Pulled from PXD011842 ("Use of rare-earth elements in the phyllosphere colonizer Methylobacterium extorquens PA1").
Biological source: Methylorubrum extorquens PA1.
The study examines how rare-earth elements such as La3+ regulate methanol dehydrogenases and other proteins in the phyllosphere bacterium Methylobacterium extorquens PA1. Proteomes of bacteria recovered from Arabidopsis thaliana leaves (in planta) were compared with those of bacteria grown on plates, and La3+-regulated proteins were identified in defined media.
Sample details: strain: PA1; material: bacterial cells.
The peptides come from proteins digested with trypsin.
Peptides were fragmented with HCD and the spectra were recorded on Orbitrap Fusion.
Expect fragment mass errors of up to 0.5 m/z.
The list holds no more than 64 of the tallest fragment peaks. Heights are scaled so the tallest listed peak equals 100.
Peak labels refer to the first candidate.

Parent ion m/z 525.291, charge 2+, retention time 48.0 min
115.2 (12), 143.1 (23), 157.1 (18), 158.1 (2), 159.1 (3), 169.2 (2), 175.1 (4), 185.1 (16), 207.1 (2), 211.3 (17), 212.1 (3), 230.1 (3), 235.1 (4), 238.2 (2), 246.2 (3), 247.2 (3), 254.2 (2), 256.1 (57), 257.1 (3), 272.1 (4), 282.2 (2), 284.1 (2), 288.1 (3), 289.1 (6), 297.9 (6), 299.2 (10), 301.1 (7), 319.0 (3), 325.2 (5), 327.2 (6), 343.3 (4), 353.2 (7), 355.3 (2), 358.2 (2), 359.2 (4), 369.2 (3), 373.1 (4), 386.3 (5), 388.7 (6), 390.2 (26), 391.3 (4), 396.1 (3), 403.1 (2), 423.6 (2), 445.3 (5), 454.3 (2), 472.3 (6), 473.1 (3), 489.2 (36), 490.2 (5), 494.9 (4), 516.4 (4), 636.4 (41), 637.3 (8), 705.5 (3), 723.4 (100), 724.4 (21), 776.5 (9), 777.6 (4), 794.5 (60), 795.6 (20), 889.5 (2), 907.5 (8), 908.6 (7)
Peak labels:
ion	m/z
y1 +R	175.1
y3 +TN	390.2
y4 +V	489.2
y5 +F	636.4
y6 +S	723.4
y7 +A	794.5
y8 +L	907.5
y8^2	454.3
b2 +AA	143.1
b3 +L	256.1
b4 +A	327.2
y1-H2O	157.1
y4-NH3	472.3
y7-H2O	776.5
y8-H2O	889.5
b3-H2O	238.2
a2	115.2
a4	299.2
a5	386.3
y3+i	391.3
y4+i	490.2
y5+i	637.3
y6+i	724.4
y7-H2O+i	777.6
y7+i	795.6
Peptide call: AALASFVTNR
Reliability: 0.99
Modified residues: none; Calculated monoisotopic mass: 1048.5665 Da; Intensity explained: 74%; Bond coverage: 7 of 9